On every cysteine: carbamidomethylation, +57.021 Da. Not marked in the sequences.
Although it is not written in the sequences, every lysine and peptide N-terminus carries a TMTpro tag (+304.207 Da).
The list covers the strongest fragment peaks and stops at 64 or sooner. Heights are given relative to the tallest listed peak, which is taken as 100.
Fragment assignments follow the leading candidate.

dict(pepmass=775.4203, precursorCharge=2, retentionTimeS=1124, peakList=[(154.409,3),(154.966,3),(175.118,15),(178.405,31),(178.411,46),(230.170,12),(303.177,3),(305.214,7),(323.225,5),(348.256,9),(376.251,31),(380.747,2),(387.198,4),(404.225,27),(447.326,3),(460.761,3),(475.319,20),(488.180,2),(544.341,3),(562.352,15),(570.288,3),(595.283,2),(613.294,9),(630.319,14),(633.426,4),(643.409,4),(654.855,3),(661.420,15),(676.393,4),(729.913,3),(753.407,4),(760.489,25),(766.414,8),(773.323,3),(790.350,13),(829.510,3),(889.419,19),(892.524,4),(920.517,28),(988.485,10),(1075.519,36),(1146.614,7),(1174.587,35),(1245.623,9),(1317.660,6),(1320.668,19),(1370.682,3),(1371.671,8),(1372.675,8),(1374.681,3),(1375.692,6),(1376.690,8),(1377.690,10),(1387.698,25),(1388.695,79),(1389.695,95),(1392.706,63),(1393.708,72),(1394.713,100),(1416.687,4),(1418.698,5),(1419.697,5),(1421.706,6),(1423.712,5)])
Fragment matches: 175.12 y1, 303.18 y3, 305.21 intact tag, 348.26 a1, 376.25 b1, 387.20 y4-NH3, 404.23 y4, 447.33 a2, 475.32 b2, 488.18 int(CPET), 544.34 b3-H2O, 562.35 b3, 613.29 y6-NH3, 630.32 y6, 633.43 a4, 643.41 b4-H2O, 661.42 b4, 760.49 b5, 766.41 prec-H2O^2, 773.32 y7-NH3, 790.35 y7, 889.42 y8, 892.52 a6, 920.52 b6, 988.49 y9, 1075.52 y10, 1146.61 b8, 1174.59 y11
First choice: AVSVVCPETGAR
Chance of being right: 0.99
PTMs: only the fixed ones
Molecular formula: C59[13C]7H113N17[15N]2O21S
Calculated monoisotopic mass: 1548.8255 Da
Share of listed intensity explained: 36%
Cleavages seen: 9 of 11
Protein match: Elongator complex protein 1 (ELP1, O95163)
Organism: Homo sapiens
Neutral mass: 1548.826 Da
Stretches of unproven order: P7-E8, G10-A11

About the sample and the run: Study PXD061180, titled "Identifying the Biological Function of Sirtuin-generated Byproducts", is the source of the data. Species: Homo sapiens. HCT116 NP-40 lysates treated 30 min with 1 mM metabolite or water, heated 48-58 °C, soluble fraction pooled, SP3 trypsin/LysC digestion, TMTpro labelling, basic RP fractionation (12 fractions), nanoLC-MS/MS on Orbitrap Fusion Lumos, HCD MS2. The sample: strain: HCT116; material: cell lysate; extract: soluble fraction after 48-58 °C heat gradient; multiplexed treatments: water control, O-acetyl-ADP-ribose, ADP-ribose, nicotinamide, NAD, AMP (1 mM each). Proteins were cut into peptides with trypsin. The instrument in this experiment was Orbitrap Fusion Lumos; ions were fragmented by HCD.